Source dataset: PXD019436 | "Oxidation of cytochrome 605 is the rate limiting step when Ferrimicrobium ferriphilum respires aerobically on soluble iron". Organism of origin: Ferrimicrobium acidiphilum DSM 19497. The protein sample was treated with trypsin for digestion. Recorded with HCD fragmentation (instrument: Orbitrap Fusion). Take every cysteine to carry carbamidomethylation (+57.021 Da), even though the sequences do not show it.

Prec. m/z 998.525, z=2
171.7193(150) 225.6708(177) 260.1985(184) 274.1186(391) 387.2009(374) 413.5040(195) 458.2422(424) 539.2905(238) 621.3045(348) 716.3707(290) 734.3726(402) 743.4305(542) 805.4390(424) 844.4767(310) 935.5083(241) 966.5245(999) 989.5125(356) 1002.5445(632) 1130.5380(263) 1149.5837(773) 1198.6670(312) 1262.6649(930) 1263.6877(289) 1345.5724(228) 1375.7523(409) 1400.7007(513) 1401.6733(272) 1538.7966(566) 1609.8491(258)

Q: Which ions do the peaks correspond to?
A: {"y2 +LK": 260.20, "y6": 743.43, "y7 +T": 844.48, "y9 +GT": 1002.54, "y10 +M[+15.9949]": 1149.58, "y11 +L": 1262.66, "y12 +L": 1375.75, "y13 +Y": 1538.80, "y14 +A": 1609.85, "y14^2": 805.44, "b2 +SW": 274.12, "b3 +L": 387.20, "b4 +A": 458.24, "b5 +Y": 621.30, "y11-CH4SO": 1198.67, "b6-H2O": 716.37, "precursor-CH4SO^2": 966.52, "precursor-H2O^2": 989.51}

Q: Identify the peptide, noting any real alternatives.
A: SWLAYLLM[+15.9949]GTTPKEELK
Posterior probability: 99%
Lower-ranked matches: n/a

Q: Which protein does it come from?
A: DNA-directed RNA polymerase subunit beta' (rpoC, A0A0D8FX28), residues 112 to 128.

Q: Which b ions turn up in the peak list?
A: b2, b3, b4 and b5.